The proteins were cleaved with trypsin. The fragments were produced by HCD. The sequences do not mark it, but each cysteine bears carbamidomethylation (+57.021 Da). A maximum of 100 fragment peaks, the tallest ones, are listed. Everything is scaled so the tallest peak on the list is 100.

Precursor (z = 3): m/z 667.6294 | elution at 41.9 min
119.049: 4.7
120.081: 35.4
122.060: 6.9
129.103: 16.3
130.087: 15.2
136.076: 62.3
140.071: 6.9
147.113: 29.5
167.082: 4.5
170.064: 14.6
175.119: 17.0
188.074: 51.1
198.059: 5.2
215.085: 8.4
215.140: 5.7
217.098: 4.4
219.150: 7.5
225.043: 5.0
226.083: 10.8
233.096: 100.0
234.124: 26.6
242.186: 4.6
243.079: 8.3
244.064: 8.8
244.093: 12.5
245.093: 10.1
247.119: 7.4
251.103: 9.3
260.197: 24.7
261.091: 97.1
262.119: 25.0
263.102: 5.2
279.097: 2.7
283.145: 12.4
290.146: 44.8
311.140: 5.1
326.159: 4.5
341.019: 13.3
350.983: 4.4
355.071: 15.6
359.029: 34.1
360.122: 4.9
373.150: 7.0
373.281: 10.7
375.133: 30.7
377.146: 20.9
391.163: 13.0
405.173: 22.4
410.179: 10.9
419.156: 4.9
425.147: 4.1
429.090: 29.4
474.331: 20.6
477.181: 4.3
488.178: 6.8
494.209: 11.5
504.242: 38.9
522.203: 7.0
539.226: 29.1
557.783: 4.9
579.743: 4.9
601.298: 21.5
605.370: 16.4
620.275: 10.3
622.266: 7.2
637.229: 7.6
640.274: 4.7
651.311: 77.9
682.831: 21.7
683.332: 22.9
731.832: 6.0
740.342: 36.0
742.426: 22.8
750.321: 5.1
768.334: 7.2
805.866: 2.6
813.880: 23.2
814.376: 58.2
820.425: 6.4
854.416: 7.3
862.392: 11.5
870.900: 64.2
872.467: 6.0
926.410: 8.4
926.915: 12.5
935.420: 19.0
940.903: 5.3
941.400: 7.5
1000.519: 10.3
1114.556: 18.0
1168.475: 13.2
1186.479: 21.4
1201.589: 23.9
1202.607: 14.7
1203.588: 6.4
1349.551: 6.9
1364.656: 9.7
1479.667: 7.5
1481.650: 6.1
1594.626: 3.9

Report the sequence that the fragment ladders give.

The precursor, m/z 667.6294 with charge state 3+, has neutral mass 1999.866 Da.

y series, reading in from the C-terminus, initial value water plus a proton (19.018):
y1 147.113: +128.095 = K
y2 260.197: +113.084 = L/I
y3 373.281: +113.084 = L/I
y4 474.331: +101.050 = T
y5 605.370: +131.039 = M
y6 742.426: +137.056 = H
y8 1000.519: +258.093 = a gap consistent with E + E
y9 1114.556: +114.037 = N
y10 1201.589: +87.033 = S
y11 1364.656: +163.067 = Y
How far from the last y ion to MH+? 636.22 = an unresolved gap

Reading from the N-terminal end, the b series starts at a proton (1.007):
b2 261.091: +260.084 = a gap that may be E + M (this step gives no order)
b3 375.133: +114.042 = N
b4 522.203: +147.070 = F
b5 637.229: +115.026 = D

Result: (260.084 Da)NFDYSN(258.093 Da)HMTLLK, incomplete where a mass is shown. Read L as L or I.

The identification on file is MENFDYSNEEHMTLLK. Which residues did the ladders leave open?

ME accounts for the 260.084 gap (calc. 260.083).
EE accounts for the 258.093 gap (calc. 258.085).
Total: 1999.866 Da calculated, 1999.866 Da from the precursor.

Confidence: near certain, 99%
Peaks accounted for: 120.081 [imm F] | 129.103 [y1-H2O] | 130.087 [y1-NH3] | 136.076 [imm Y] | 147.113 [y1] | 215.140 [internal TL] | 226.083 [internal EN-H2O] | 233.096 [a2] | 234.124 [internal NF-CO] | 242.186 [y2-H2O] | 243.079 [b2-H2O] | 244.093 [internal EN] | 251.103 [internal YS] | 260.197 [y2] | 261.091 [b2] | 262.119 [internal NF] | 263.102 [internal FD] | 279.097 [internal DY] | 373.150 [internal ENF-H2O] | 373.281 [y3] | 375.133 [b3] | 377.146 [internal NFD] | 391.163 [internal ENF] | 474.331 [y4] | 494.209 [a4] | 522.203 [b4] | 557.783 [y9(2+)] | 601.298 [y10(2+)] | 605.370 [y5] | 637.229 [b5] | 682.831 [y11(2+)] | 683.332 [y11(2+) isotope] | 731.832 [y12-NH3(2+)] | 740.342 [y12(2+)] | 742.426 [y6] | 813.880 [y13(2+)] | 862.392 [y14-NH3(2+)] | 870.900 [y14(2+)] | 926.410 [y15-H2O(2+)] | 926.915 [y15-NH3(2+)] | 935.420 [y15(2+)] | 1000.519 [y8] | 1114.556 [y9] | 1201.589 [y10] | 1364.656 [y11]